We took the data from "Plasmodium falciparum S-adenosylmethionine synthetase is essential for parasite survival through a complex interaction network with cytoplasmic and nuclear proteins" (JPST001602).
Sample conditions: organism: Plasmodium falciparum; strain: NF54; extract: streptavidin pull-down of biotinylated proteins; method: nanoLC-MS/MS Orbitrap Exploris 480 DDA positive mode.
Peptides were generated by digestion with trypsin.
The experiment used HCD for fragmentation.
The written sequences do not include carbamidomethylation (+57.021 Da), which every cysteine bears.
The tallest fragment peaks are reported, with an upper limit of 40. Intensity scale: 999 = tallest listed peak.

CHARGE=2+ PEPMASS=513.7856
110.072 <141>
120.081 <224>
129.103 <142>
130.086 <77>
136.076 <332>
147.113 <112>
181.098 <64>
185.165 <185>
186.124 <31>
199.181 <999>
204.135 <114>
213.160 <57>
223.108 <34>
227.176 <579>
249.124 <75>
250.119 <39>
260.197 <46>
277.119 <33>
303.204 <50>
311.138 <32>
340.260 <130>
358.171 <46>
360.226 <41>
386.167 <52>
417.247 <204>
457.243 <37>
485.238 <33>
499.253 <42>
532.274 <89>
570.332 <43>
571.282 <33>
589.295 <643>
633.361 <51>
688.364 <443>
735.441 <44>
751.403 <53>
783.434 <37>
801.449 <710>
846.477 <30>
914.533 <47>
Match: YQNTFLLK (confidence 80%)
Matched peaks: 120.081 -> Imm-F, 129.103 -> y1-H2O, 130.086 -> y1-NH3, 136.076 -> Imm-Y, 147.113 -> y1, 260.197 -> y2, 735.441 -> y6, 846.477 -> y7-NH3
Probable co-eluting peptide: LILVGDGGVGK/2 at m/z 514.31, with 204.135 -> y2, 227.176 -> b2, 303.204 -> y3, 340.260 -> b3, 360.226 -> y4, 417.247 -> y5, 532.274 -> y6, 589.295 -> y7, 688.364 -> y8, 801.449 -> y9, 914.533 -> y10